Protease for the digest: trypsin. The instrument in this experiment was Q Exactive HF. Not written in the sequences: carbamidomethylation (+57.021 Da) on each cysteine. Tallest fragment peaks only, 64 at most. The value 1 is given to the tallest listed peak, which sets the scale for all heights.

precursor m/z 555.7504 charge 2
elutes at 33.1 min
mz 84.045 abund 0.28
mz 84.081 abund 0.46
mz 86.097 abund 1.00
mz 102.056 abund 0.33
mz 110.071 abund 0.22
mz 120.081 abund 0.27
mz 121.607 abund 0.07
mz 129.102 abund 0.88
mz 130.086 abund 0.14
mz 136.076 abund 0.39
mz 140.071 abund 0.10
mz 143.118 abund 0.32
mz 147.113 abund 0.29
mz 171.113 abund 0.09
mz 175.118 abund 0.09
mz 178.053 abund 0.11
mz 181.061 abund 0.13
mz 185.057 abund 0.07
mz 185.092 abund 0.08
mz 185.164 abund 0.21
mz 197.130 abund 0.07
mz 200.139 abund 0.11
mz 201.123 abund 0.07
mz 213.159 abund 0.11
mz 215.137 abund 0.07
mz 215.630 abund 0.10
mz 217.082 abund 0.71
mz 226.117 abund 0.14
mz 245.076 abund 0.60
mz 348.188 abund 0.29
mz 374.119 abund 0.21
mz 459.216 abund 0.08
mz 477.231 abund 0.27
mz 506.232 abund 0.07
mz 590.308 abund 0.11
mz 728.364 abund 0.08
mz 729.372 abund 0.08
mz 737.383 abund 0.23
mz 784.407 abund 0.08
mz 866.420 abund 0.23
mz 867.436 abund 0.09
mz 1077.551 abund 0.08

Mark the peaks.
{"y1 +K": 147.113, "y3 +SN": 348.188, "y4 +E": 477.231, "y5 +I": 590.308, "y6 +F": 737.383, "y7 +E": 866.420, "b2 +DE": 245.076, "b3 +E": 374.119, "y1-H2O": 129.102, "y1-NH3": 130.086, "y4-H2O": 459.216, "a2": 217.082, "immonium E-H2O": 84.045, "immonium K-NH3": 84.081, "immonium L/I": 86.097, "immonium E": 102.056, "immonium F": 120.081}

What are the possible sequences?
* DEEFIESNK (near certain)

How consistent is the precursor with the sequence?
Error -1.3 ppm vs. calculated m/z 555.7511.

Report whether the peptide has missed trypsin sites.
None.

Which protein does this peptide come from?
Ceruloplasmin (CP, P00450), residues 949 to 957.

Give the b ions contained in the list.
b2 and b3.